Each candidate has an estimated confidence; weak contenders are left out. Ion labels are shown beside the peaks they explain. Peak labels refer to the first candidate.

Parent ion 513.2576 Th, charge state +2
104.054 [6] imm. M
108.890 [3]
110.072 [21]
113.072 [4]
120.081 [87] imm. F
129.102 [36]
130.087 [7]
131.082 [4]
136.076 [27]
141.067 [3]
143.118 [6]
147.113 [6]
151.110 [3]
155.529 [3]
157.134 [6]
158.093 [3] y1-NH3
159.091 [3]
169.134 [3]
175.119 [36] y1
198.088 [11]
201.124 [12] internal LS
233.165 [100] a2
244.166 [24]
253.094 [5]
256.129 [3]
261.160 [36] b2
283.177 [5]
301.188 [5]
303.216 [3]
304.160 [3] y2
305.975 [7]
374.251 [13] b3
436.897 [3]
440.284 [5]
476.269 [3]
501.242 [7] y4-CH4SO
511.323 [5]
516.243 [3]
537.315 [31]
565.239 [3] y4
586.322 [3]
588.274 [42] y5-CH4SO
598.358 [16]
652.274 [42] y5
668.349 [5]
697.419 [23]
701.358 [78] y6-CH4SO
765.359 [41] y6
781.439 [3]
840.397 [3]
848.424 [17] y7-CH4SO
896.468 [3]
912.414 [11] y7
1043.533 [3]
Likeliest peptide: LFLSNM[+15.9949]ER, 99%
Elemental formula: C44H72N12O14S
Calculated mass: 1024.5012 Da
Precursor error: -0.5 ppm
Cleavages seen: 6 of 7
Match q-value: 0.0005
Protein: Inositol monophosphatase 2 (IMPA2, O14732)
Location: 185-192
Organism: Homo sapiens
Order taken from the database: N5-M6
Probable co-eluting peptide: GTGIVSAPVPK (2+), giving y1 147.113, y2 244.166, y4 440.284, y5 511.323, b7 586.322, y6 598.358

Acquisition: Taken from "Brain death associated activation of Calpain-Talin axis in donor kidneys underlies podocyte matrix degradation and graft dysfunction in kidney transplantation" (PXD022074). The analysed material came from Homo sapiens. Experimental condition: run type: fraction series; material: kidney cortex biopsy, pooled; fraction: gel slice 17. Proteins were digested with trypsin. These spectra were measured on Q Exactive HF.